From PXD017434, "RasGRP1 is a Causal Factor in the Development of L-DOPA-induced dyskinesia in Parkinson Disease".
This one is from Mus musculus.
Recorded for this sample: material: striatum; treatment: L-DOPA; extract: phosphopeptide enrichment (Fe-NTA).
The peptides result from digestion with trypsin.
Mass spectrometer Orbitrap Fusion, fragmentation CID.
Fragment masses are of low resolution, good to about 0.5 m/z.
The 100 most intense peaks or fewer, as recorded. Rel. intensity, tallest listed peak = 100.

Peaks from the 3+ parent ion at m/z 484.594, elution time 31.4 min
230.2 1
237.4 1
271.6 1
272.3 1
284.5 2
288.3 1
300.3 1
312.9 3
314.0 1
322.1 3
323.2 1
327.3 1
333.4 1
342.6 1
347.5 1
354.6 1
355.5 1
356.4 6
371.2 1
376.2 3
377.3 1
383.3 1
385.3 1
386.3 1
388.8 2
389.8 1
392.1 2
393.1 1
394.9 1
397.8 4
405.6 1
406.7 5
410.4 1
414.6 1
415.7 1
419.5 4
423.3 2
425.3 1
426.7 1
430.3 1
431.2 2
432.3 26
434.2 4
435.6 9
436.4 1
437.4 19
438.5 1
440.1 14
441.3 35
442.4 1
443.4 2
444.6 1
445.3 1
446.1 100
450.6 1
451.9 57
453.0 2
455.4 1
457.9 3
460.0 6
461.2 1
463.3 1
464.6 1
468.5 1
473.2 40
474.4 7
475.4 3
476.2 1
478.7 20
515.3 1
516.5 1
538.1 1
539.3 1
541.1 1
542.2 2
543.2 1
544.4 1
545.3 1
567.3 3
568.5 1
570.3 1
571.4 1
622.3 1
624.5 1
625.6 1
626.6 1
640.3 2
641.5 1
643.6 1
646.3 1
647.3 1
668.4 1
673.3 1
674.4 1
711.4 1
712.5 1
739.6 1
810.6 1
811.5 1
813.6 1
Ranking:
  [+229.1629]-SLHGSTS[+79.9663]PK[+229.1629], probability 98%
Elemental formula: C54[13C]8H105N14[15N]2O21P | Calculated monoisotopic mass: 1450.7587 Da | Intensity explained: 42% | Protein match: Potassium voltage-gated channel subfamily B member 1 (Kcnb1, Q03717) | Location: 776-784 | Organism: Mus musculus | Order not fixed by the main ion series: S1-H3
Labelled peaks: 376.2 is y_1+, 473.2 is y_2+, 443.4 is y_6++, 567.3 is b_3+, 312.9 is b_4++, 356.4 is b_5++, 406.7 is b_6++, 542.2 is y_3-H3PO4+, 322.1 is y_4-H3PO4++, 434.2 is y_6-H2O++, 397.8 is b_6-H2O++, 441.3 is b_7-H3PO4++, 451.9 is precursor-H3PO4+++, 478.7 is precursor-H2O+++, 377.3 is y_1+ 13C, 543.2 is y_3-H3PO4+ 13C, 568.5 is b_3+ 13C